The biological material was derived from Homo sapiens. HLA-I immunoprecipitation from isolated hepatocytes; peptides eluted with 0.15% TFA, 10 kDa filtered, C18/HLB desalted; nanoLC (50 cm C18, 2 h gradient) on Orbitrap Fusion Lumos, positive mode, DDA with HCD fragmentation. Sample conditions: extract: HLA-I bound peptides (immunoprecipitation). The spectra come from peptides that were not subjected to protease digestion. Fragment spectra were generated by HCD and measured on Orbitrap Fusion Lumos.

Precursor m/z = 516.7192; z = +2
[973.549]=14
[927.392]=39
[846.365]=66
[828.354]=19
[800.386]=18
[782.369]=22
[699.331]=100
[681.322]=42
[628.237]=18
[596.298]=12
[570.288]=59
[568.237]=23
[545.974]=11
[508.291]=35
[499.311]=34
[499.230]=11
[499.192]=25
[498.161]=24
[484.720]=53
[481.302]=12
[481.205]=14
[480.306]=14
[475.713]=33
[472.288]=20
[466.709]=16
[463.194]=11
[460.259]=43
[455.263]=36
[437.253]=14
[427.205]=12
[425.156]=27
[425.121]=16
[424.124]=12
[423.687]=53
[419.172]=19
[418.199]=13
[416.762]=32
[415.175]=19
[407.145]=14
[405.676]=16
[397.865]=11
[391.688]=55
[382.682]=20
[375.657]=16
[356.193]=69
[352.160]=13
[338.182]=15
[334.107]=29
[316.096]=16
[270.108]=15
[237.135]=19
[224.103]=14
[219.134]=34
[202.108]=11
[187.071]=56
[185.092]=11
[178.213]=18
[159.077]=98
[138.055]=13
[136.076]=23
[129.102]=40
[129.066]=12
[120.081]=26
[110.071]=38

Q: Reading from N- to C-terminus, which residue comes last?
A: Leucine or isoleucine, symbol L/I.

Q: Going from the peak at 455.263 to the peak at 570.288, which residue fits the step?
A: Subtraction gives 115.025, which matches the residue mass of aspartate (D) (115.027).

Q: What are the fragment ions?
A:
| m/z | ion |
|---|---|
| 219.134 | y2 +SL |
| 356.193 | y3 +H |
| 455.263 | y4 +V |
| 570.288 | y5 +D |
| 699.331 | y6 +E |
| 846.365 | y7 +M(+15.99) |
| 423.687 | y7(2+) |
| 187.071 | b2 +DA |
| 334.107 | b3 +M(+15.99) |
| 338.182 | y3-H2O |
| 437.253 | y4-H2O |
| 681.322 | y6-H2O |
| 782.369 | y7-CH4SO |
| 828.354 | y7-H2O |
| 391.688 | y7-CH4SO(2+) |
| 270.108 | b3-CH4SO |
| 316.096 | b3-H2O |
| 159.077 | a2 |
| 484.720 | precursor-CH4SO(2+) |
| 237.135 | int(VH) |
| 352.160 | int(DVH) |
| 481.205 | int(EDVH) |
| 110.071 | immonium H |

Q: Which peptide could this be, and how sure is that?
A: DAM(+15.99)EDVHSL
Certainty: 0.99
Alternative assignments: none in contention

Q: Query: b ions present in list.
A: b2 and b3.